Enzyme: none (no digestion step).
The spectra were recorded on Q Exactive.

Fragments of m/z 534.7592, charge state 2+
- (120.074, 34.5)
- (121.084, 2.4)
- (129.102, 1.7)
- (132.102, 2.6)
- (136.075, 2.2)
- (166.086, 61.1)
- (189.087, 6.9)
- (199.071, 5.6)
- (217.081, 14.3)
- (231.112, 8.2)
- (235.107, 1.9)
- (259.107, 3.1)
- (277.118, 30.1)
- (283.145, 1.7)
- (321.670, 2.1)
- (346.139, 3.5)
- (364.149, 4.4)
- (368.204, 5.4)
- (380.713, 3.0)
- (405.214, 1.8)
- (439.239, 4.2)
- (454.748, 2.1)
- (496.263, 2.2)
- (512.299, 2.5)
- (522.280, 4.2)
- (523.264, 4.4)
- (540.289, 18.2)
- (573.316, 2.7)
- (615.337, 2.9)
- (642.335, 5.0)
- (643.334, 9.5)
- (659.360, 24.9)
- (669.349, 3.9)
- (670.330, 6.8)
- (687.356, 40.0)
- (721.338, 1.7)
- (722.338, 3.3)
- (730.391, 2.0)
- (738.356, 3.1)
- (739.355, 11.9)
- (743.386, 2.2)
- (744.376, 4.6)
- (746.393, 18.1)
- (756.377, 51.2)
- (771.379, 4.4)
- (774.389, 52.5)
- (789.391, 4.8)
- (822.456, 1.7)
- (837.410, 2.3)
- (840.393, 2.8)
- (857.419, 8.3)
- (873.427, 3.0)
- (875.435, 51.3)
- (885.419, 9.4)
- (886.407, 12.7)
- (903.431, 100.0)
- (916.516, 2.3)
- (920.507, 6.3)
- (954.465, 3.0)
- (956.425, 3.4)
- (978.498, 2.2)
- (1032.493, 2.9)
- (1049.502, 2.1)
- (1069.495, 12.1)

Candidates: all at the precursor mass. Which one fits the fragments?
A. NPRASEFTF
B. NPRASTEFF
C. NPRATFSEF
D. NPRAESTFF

C. b and y ions matched to peaks: 6 for A, 7 for B, 9 for C and 7 for D.

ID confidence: 0.99
Peak labels:
166.09: y1
857.42: y7
954.47: y8
368.20: b3
439.24: b4
540.29: b5
687.36: b6
774.39: b7
903.43: b8
277.12: y2-H2O
364.15: y3-H2O
840.39: y7-NH3
522.28: b5-H2O
523.26: b5-NH3
669.35: b6-H2O
670.33: b6-NH3
756.38: b7-H2O
885.42: b8-H2O
886.41: b8-NH3
659.36: a6
746.39: a7
875.44: a8
189.09: internal SE-CO
199.07: internal SE-H2O
217.08: internal SE
235.11: internal FS
573.32: internal PRATF